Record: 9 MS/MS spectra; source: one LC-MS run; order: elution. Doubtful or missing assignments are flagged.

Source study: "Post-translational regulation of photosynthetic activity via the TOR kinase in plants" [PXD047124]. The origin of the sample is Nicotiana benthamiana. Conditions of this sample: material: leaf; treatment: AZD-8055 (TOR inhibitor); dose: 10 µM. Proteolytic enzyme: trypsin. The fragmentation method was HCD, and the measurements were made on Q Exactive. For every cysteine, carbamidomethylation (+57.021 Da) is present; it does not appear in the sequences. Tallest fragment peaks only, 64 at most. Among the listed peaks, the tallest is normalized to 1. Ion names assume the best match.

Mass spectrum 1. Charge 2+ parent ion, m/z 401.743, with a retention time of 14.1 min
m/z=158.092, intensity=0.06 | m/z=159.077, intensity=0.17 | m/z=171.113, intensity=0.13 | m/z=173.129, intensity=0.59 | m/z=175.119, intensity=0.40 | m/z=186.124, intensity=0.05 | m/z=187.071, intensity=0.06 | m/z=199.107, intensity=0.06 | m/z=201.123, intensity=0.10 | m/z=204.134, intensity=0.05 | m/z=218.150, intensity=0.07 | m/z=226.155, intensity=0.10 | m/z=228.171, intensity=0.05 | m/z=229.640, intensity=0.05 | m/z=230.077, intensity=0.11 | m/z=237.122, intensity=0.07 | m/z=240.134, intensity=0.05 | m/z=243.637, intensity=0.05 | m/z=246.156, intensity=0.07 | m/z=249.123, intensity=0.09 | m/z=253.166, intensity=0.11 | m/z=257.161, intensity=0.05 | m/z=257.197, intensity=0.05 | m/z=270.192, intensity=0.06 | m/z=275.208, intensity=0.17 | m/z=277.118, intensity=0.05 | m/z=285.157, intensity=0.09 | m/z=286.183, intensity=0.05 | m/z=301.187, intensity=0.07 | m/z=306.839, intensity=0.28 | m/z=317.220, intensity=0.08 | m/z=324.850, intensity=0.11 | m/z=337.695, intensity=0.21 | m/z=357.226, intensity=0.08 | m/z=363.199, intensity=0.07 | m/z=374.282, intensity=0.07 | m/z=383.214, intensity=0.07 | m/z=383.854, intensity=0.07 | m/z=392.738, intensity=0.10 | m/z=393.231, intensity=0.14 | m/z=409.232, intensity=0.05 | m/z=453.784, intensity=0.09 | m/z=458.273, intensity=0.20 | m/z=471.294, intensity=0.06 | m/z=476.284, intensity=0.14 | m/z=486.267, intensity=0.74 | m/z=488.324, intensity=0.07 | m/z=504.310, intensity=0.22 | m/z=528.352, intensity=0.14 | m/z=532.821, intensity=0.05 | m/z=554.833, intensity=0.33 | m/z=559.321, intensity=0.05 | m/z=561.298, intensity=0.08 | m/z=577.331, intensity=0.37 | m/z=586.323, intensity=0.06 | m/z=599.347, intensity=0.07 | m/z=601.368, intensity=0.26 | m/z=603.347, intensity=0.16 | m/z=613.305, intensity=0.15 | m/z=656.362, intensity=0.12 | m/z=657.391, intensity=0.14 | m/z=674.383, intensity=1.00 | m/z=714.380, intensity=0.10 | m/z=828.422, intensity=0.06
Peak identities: 175.119 y1 +R, 363.199 y3 +TS, 476.284 y4 +I, 577.331 y5 +T, 674.383 y6 +P, 337.695 y6²⁺, 226.155 b2 +KP, 158.092 y1-NH3, 458.273 y4-H2O, 229.640 y4-H2O²⁺, 559.321 y5-H2O, 392.738 prec-H2O²⁺, 393.231 prec-NH3²⁺
Proposed sequence: KPTITSR, probability 80%
Measured neutral mass: 801.471 Da

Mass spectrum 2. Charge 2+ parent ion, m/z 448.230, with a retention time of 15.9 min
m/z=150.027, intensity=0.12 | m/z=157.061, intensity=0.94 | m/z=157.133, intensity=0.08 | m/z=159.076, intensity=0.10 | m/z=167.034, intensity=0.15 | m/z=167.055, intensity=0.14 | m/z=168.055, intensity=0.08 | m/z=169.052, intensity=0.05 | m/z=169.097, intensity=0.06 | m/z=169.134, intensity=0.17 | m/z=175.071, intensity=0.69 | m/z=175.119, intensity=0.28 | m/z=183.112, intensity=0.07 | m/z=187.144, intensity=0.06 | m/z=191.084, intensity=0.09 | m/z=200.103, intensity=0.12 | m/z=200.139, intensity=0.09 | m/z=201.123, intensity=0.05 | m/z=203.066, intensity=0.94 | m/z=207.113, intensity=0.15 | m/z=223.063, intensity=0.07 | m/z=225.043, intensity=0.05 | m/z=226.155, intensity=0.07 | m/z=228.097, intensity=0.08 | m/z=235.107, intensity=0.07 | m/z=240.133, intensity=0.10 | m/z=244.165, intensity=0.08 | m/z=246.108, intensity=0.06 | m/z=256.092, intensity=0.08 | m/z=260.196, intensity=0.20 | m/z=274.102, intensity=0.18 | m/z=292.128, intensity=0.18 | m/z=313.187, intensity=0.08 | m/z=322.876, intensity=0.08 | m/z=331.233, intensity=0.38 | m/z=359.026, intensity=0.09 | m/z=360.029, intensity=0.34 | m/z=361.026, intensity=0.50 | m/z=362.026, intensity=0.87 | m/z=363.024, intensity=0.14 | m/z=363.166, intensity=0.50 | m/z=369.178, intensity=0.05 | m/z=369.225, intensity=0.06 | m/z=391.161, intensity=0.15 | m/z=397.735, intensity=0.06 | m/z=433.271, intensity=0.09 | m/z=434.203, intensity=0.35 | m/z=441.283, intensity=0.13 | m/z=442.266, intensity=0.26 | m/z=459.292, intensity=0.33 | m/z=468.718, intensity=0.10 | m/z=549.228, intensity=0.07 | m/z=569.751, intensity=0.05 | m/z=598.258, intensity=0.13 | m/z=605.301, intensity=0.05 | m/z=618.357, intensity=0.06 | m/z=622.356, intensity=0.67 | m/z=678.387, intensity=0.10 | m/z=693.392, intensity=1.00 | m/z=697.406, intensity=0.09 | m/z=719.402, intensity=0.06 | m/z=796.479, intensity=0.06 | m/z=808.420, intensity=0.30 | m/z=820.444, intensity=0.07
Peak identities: 260.196 y2 +LK, 331.233 y3 +A, 459.292 y4 +Q, 622.356 y5 +Y, 693.392 y6 +A, 808.420 y7 +D, 203.066 b2 +SD, 274.102 b3 +A, 441.283 y4-H2O, 442.266 y4-NH3, 256.092 b3-H2O, 175.071 a2, 246.108 a3, 313.187 internal QAL, 363.166 internal AYQ, 434.203 internal AYQA
Proposed sequence: SDAYQALK, probability 95%
Modified residues: none; Calculated mass: 894.4447 Da; Cleavages seen: 6 of 7; Measured neutral mass: 894.445 Da; Residues the ladder does not order: L7-K8

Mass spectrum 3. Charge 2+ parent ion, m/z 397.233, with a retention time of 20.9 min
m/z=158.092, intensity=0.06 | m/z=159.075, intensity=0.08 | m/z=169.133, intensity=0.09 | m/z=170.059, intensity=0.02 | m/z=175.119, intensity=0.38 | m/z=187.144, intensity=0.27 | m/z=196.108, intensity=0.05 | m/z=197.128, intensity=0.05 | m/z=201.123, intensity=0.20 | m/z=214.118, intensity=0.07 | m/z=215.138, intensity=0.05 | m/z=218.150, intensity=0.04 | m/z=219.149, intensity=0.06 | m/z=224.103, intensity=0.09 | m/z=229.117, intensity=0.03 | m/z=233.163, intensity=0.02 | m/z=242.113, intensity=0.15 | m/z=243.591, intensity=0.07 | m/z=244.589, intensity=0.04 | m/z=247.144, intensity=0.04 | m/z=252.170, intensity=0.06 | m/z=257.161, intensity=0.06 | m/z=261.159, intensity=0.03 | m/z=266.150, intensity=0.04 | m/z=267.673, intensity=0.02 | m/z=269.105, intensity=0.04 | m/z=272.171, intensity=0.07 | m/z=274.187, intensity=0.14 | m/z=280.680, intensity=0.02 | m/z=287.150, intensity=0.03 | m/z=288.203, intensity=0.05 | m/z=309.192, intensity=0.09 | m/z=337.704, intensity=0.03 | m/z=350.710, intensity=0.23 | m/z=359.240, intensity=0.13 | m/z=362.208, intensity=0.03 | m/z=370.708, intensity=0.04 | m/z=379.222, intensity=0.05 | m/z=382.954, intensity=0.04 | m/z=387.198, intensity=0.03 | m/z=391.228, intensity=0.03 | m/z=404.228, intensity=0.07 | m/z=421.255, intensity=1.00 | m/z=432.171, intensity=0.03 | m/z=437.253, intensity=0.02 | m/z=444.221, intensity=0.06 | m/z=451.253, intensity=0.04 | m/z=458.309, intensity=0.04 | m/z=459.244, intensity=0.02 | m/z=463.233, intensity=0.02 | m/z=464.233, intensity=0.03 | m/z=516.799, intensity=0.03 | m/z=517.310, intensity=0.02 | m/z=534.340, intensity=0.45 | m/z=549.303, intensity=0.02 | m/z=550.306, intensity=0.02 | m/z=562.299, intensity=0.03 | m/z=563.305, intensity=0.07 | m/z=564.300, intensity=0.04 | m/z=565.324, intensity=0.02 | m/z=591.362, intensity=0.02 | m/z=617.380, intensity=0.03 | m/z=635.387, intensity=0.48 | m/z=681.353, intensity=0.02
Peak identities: 175.119 y1 +R, 421.255 y3 +VF, 534.340 y4 +L, 267.673 y4²⁺, 635.387 y5 +T, 159.075 b2 +AS, 158.092 y1-NH3, 404.228 y3-NH3, 517.310 y4-NH3, 617.380 y5-H2O, 309.192 y5-H2O²⁺, 242.113 b3-H2O, 187.144 internal TL-CO, 197.128 internal TL-H2O, 215.138 internal TL, 219.149 internal VF-CO, 247.144 internal VF
Proposed sequence: ASTLVFR, probability 35% / ASTLFVR, probability 25%
These differ by one swap of neighbours.
Measured neutral mass: 792.451 Da

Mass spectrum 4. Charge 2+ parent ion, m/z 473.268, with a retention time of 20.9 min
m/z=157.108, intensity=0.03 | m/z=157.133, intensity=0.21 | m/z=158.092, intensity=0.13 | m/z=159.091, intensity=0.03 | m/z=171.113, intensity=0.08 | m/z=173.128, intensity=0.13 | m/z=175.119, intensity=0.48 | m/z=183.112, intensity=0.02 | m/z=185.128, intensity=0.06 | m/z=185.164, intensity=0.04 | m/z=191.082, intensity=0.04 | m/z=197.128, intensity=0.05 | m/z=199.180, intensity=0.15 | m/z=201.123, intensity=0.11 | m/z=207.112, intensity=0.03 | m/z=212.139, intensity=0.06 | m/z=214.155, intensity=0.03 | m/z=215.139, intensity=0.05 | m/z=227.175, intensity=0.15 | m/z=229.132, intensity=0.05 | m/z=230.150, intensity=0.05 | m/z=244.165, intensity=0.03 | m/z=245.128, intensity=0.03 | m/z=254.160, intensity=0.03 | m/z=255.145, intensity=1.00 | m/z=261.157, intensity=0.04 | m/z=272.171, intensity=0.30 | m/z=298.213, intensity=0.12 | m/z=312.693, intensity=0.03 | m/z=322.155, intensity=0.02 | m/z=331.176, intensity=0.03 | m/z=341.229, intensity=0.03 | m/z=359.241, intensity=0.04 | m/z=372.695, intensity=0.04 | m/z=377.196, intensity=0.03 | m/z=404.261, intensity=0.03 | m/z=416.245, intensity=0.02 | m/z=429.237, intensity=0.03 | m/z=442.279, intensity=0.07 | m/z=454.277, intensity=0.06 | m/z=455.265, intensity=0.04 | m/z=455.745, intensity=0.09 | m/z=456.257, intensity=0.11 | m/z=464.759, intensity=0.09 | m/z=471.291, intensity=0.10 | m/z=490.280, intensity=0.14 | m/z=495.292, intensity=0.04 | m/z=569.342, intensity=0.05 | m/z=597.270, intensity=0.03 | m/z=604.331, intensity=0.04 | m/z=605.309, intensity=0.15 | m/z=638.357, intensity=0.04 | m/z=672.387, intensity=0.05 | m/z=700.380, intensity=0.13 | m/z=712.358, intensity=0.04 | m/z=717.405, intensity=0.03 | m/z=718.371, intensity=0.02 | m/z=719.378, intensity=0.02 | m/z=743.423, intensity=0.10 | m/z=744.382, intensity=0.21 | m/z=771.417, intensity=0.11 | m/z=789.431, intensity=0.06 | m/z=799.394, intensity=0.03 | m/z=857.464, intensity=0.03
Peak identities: 175.119 y1 +R, 377.196 y3 +MA, 490.280 y4 +L, 605.309 y5 +D, 185.128 b2 +AI, 341.229 b3 +R, 456.257 b4 +D, 569.342 b5 +L, 700.380 b6 +M, 771.417 b7 +A, 157.108 y1-H2O, 158.092 y1-NH3, 229.132 y2-NH3, 744.382 y6-NH3, 372.695 y6-NH3²⁺, 857.464 y7-NH3, 429.237 y7-NH3²⁺, 157.133 a2, 672.387 a6, 743.423 a7, 464.759 prec-NH3²⁺
Proposed sequence: AIRDLMAR, probability 90%
Modified residues: none; Calculated mass: 944.5226 Da; Cleavages seen: 6 of 7; Measured neutral mass: 944.521 Da; Residues the ladder does not order: A1-I2

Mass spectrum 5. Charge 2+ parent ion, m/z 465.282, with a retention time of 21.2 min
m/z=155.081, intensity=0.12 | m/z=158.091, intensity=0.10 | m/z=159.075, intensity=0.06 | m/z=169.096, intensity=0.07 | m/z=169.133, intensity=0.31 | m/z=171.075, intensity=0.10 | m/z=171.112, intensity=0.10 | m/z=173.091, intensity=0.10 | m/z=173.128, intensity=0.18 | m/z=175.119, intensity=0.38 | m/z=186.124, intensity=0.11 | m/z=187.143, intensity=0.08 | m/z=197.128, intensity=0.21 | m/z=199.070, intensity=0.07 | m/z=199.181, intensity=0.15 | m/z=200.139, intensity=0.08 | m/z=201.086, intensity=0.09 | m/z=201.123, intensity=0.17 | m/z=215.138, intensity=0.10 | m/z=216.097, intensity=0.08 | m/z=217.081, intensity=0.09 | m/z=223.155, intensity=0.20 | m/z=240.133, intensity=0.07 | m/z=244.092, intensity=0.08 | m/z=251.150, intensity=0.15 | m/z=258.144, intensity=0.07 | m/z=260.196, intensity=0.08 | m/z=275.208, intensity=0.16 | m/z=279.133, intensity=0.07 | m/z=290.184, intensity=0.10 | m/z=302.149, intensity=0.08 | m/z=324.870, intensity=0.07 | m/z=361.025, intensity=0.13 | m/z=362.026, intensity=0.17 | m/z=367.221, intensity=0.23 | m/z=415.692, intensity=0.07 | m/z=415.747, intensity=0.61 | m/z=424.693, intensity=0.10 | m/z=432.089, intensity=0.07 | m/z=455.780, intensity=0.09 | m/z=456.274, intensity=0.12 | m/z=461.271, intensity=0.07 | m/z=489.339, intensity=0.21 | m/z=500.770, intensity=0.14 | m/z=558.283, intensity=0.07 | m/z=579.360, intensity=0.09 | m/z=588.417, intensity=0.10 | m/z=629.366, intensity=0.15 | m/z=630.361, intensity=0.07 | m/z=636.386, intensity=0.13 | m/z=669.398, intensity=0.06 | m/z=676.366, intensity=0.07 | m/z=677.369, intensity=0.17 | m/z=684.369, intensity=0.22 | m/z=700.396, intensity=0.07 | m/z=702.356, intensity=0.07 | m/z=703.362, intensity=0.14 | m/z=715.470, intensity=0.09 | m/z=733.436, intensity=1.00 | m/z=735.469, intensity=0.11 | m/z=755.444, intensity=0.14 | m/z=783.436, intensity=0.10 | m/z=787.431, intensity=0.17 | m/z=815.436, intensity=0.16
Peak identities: 175.119 y1 +R, 579.360 y5, 290.184 y5²⁺, 636.386 y6 +G, 733.436 y7 +P, 367.221 y7²⁺, 415.747 y8²⁺ +P, 197.128 b2 +VP, 755.444 b8, 158.091 y1-NH3, 169.133 a2, 456.274 prec-H2O²⁺
Proposed sequence: VPPGPPPLR, probability 80%
Measured neutral mass: 928.549 Da

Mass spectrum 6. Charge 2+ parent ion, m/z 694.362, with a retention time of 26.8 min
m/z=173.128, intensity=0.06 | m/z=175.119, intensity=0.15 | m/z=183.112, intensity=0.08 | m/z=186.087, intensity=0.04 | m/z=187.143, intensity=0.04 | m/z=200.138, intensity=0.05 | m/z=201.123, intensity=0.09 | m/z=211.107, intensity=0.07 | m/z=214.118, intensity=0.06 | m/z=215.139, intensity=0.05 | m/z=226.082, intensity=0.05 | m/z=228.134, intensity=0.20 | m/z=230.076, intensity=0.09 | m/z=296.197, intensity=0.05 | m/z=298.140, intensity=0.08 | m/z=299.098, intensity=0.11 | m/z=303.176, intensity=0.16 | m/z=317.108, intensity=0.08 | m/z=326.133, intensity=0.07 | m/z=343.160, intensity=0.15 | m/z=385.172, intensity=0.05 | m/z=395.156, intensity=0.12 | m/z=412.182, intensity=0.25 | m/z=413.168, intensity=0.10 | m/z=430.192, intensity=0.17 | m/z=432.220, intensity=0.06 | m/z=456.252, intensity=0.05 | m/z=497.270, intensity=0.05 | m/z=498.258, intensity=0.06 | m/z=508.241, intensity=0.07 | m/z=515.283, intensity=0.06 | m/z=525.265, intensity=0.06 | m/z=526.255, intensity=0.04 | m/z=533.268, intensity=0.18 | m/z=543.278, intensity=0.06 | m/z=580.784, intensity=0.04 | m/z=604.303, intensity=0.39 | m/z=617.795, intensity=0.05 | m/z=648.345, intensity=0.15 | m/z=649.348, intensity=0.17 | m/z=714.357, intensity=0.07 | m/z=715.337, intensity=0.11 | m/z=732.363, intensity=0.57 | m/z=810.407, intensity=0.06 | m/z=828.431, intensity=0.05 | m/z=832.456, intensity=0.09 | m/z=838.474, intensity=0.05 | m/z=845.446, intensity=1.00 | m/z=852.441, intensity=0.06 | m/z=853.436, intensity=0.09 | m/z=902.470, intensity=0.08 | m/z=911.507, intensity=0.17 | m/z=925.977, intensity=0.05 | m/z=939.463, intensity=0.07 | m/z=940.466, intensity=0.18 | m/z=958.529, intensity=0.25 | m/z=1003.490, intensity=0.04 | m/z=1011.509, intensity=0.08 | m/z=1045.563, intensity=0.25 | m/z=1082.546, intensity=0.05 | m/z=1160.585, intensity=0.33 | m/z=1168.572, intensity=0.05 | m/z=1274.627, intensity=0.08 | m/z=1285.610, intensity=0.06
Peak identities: -
Proposed sequence: no peptide assigned
Measured neutral mass: 1386.709 Da

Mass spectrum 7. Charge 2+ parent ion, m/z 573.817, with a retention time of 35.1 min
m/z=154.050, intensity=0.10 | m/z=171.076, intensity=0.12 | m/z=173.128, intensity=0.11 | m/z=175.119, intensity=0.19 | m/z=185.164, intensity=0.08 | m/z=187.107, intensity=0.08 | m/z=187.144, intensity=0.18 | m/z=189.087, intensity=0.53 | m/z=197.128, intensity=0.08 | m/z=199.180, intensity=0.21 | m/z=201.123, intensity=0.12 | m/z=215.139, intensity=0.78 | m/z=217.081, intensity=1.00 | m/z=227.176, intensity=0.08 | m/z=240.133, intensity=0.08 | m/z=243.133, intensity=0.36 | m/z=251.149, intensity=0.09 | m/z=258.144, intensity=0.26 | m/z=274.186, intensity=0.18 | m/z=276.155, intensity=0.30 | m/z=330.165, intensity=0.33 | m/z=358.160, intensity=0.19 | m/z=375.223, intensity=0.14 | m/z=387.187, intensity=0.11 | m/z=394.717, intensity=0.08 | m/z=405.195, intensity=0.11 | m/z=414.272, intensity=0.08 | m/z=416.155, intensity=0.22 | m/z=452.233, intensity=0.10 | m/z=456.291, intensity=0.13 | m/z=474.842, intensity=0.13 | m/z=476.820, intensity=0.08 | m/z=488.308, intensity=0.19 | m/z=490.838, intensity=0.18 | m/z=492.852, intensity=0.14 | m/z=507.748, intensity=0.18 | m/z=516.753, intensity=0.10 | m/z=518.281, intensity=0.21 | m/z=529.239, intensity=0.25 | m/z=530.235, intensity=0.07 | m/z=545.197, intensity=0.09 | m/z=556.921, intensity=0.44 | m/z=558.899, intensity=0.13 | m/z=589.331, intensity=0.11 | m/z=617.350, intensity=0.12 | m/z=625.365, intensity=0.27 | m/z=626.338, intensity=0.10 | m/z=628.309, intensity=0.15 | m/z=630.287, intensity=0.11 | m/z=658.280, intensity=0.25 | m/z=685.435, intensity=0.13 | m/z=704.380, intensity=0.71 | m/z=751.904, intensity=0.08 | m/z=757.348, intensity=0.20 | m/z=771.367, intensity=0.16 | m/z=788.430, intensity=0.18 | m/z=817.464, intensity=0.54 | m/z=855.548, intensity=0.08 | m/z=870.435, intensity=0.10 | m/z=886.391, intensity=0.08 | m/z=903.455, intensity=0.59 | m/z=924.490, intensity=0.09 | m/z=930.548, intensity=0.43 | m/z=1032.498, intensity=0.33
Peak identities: -
Proposed sequence: no reliable match
Measured neutral mass: 1145.619 Da

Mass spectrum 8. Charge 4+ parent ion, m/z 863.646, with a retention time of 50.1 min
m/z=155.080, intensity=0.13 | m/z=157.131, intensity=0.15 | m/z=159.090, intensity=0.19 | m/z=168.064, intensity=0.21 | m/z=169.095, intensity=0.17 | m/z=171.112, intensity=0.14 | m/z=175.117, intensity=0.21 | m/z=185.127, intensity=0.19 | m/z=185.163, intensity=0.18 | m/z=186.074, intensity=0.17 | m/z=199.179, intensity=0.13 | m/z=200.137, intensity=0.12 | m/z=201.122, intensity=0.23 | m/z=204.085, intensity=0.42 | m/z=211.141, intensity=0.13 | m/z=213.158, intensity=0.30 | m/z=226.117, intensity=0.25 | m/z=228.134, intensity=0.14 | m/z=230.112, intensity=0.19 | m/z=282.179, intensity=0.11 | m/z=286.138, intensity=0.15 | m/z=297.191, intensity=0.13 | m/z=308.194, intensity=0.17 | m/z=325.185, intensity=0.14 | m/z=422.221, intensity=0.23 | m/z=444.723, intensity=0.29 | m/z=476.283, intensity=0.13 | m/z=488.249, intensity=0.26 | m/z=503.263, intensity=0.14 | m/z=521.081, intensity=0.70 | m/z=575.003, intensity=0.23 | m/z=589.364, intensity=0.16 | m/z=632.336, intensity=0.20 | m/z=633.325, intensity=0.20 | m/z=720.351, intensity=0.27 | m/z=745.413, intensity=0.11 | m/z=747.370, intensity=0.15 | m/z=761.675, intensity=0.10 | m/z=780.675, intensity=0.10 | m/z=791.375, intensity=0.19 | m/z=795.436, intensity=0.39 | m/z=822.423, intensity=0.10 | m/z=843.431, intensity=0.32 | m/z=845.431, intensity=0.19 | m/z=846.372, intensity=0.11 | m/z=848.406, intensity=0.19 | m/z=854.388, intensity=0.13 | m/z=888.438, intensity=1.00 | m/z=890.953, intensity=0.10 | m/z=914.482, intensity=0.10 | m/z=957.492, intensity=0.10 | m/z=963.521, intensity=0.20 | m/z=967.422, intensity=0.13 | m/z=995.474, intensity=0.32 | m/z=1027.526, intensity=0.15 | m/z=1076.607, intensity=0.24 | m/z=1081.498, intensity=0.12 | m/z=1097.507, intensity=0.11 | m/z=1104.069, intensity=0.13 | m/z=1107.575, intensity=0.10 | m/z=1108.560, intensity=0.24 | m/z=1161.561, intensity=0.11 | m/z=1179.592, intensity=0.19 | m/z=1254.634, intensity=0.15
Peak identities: -
Proposed sequence: none found
Measured neutral mass: 3450.555 Da

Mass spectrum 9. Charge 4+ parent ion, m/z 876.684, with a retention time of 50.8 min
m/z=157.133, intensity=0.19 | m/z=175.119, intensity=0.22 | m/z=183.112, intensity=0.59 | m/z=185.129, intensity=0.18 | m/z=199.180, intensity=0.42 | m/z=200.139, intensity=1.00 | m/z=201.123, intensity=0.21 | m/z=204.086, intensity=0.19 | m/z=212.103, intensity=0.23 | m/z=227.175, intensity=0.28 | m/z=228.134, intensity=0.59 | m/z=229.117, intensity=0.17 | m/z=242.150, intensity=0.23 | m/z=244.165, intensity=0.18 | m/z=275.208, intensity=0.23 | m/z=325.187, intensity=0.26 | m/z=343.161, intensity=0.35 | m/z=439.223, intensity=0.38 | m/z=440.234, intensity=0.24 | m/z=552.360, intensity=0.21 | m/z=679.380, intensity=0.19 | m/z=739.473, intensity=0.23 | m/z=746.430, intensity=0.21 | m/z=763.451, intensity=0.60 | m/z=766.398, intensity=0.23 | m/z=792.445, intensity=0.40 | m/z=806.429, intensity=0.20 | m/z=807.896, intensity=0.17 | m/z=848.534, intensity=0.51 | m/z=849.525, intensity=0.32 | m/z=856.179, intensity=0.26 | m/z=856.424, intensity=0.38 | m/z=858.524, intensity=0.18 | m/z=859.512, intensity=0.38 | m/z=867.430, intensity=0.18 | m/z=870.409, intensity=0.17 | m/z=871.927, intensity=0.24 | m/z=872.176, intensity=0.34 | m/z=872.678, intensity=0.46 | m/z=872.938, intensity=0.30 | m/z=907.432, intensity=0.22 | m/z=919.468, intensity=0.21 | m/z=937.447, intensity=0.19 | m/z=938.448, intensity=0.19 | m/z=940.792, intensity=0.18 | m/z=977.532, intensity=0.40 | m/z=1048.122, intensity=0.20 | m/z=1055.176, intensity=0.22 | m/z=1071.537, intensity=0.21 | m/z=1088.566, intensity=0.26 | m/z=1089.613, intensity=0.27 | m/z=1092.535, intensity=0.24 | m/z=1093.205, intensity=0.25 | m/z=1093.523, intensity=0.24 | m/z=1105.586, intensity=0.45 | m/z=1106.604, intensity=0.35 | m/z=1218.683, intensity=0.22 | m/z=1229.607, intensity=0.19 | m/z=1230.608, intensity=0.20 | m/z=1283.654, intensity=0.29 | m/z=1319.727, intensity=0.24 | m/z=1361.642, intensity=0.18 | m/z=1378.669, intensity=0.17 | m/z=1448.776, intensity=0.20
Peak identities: -
Proposed sequence: none found
Measured neutral mass: 3502.707 Da